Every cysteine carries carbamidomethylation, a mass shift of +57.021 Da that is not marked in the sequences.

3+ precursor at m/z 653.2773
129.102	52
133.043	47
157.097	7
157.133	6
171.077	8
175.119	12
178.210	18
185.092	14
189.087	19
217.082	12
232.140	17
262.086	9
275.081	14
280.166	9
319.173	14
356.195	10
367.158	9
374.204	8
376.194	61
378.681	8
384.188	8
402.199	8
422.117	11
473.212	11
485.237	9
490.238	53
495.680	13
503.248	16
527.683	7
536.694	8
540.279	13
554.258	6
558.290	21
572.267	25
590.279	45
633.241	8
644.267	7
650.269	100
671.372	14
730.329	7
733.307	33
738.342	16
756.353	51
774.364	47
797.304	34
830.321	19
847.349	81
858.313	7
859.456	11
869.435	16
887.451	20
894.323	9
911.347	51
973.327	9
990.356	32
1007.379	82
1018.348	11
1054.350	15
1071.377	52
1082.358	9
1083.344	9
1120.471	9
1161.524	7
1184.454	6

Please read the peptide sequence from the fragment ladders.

The precursor sits at m/z 653.2773 with charge 3+, so the neutral mass is 1956.810 Da.

The y ladder begins at 19.018 (water plus a proton) and is read from the C-terminus:
y1 175.119: +156.101 = R
y2 232.140: +57.021 = G
y3 319.173: +87.033 = S
y4 376.194: +57.021 = G
y5 490.238: +114.044 = N
y6 650.269: +160.031 = C(+57.02)
y7 797.304: +147.035 = M(+15.99)
y8 911.347: +114.043 = N
y9 1071.377: +160.030 = C(+57.02)
y10 1184.454: +113.077 = L/I
From the final y ion to the whole peptide (MH+): 773.36 = residues left unassigned

From the N-terminus, the b series, with one proton (1.007) as its origin:
b2 217.082: +216.075 = a gap that fits D + T, or E + S (order open)
b4 402.199: +185.117 = a gap that fits G + K (order open)
b5 503.248: +101.049 = T
b6 590.279: +87.031 = S
b8 774.364: +184.085 = a gap that fits P + S (order open)
b9 887.451: +113.087 = L/I
b11 1161.524: +274.073 = a gap that fits C(+57.02) + N (order open)

Putting the steps together: [gap 216.075][gap 185.117]TS[gap 184.085]LCNM[Oxidation]CNGSGR. This is not a full sequence. L is written for L/I.

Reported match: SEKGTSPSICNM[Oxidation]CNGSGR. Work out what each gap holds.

SE weighs 216.075, for the gap of 216.075.
KG weighs 185.116, for the gap of 185.117.
PS weighs 184.085, for the gap of 184.085.
Its calculated mass is 1956.809 Da, and the precursor gives 1956.810.

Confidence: 99%
Ion assignments: {"175.12": "y1 +R", "232.14": "y2 +G", "319.17": "y3 +S", "376.19": "y4 +G", "490.24": "y5 +N", "650.27": "y6 +C", "797.30": "y7 +M[Oxidation]", "911.35": "y8 +N", "1071.38": "y9 +C", "1184.45": "y10 +I", "217.08": "b2 +SE", "402.20": "b4 +KG", "503.25": "b5 +T", "590.28": "b6 +S", "774.36": "b8 +PS", "887.45": "b9 +I", "1161.52": "b11 +CN", "473.21": "y5-NH3", "633.24": "y6-NH3", "733.31": "y7-CH4SO", "847.35": "y8-CH4SO", "894.32": "y8-NH3", "1007.38": "y9-CH4SO", "1054.35": "y9-NH3", "527.68": "y9-NH3(2+)", "1120.47": "y10-CH4SO", "384.19": "b4-H2O", "485.24": "b5-H2O", "572.27": "b6-H2O", "756.35": "b8-H2O", "378.68": "b8-H2O(2+)", "869.44": "b9-H2O", "189.09": "a2", "374.20": "a4", "859.46": "a9", "157.10": "internal-SP-CO", "185.09": "internal-SP", "262.09": "internal-NM[Oxidation]", "275.08": "internal-CN", "422.12": "internal-CNM[Oxidation]", "133.04": "imm(C(cam))"}